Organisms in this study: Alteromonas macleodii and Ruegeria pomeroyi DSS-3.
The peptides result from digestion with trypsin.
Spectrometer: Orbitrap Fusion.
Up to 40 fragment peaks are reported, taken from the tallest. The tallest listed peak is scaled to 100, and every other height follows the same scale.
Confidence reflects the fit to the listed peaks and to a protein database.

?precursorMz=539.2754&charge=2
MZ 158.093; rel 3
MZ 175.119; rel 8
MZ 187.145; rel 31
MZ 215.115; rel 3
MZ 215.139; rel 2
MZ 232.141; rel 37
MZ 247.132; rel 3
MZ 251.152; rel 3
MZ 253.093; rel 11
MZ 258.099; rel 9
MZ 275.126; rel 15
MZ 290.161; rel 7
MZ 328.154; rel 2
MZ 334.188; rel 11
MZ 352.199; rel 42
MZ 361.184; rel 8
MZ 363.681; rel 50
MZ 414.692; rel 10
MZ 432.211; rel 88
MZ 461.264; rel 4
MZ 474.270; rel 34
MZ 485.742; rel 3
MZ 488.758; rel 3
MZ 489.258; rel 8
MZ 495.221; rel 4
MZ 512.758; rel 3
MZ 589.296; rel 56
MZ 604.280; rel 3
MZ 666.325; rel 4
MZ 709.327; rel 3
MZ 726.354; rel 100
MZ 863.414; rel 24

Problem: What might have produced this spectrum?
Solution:
  TLHHDIEGR 99%

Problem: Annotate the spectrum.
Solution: y6 at 726.354, y7++ at 432.211, y5 at 589.296, y6++ at 363.681, b3 at 352.199, y2 at 232.141, y4 at 474.270, a2 at 187.145, y7 at 863.414, internal HH at 275.126, internal HD at 253.093, b3-H2O at 334.188, y1 at 175.119, y3 at 361.184, b4 at 489.258, internal HDIE at 495.221, a4 at 461.264, internal LH at 251.152, y8++ at 488.758, y6-NH3 at 709.327, y2-NH3 at 215.115, internal HH-CO at 247.132, b5 at 604.280, y1-NH3 at 158.093, b2 at 215.139

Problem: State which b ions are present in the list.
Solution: b2, b3, b4 and b5.

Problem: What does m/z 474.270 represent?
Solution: The peak at m/z 474.270 comes from y4, that is, the last 4 residues (IEGR), charge 1+.